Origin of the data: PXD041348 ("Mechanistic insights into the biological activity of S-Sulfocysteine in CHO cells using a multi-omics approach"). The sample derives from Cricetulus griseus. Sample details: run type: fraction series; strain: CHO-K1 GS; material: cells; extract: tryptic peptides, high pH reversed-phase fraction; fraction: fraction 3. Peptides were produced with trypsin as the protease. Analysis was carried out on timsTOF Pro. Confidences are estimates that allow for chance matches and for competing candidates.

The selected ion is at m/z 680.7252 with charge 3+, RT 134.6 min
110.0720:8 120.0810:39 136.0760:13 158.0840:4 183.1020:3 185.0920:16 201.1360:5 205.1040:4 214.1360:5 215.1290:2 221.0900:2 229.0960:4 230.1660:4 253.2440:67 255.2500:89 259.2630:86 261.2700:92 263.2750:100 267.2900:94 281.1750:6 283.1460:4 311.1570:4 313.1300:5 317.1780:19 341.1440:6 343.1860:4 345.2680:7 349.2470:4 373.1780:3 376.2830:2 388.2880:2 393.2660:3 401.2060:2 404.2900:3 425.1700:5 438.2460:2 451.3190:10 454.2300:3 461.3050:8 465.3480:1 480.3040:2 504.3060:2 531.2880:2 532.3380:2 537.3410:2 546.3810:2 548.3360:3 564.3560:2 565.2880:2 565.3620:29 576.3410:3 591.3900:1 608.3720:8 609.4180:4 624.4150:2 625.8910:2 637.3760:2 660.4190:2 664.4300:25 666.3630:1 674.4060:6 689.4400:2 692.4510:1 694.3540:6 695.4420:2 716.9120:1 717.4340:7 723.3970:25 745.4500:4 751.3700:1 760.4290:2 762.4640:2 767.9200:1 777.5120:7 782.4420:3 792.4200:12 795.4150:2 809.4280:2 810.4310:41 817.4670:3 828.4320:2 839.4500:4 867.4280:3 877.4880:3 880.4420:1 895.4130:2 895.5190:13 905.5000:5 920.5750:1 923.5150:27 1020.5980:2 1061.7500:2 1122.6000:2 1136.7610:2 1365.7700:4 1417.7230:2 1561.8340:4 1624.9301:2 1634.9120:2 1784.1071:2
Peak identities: y1 +K(tmtpro) at 451.3190, y2 +N at 565.3620, y3 +V at 664.4300, y4 +L at 777.5120, y6 +DQ at 1020.5980, b2 +(tmtpro)-VG at 461.3050, b3 +F at 608.3720, b4 +D at 723.3970, b5 +S at 810.4310, b6 +L at 923.5150, y2-NH3 at 548.3360, b5-H2O at 792.4200, b6-H2O at 905.5000, a1 at 376.2830, a6 at 895.5190, int(PDQ) at 341.1440, int(LPDQ) at 454.2300, F immonium at 120.0810
Top hit: (tmtpro)-VGFDSLPDQLVNK(tmtpro) (confidence 99%)
PTMs: a TMTpro tag on the N-terminus and a TMTpro tag on K13; Formula: C80[13C]14H152N18[15N]4O27; Calculated mass: 2039.1548 Da; Share of listed intensity explained: 25%; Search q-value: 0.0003; Specificity: one end was not made by the enzyme; Residues the ladder does not order: V1-G2, D8-Q9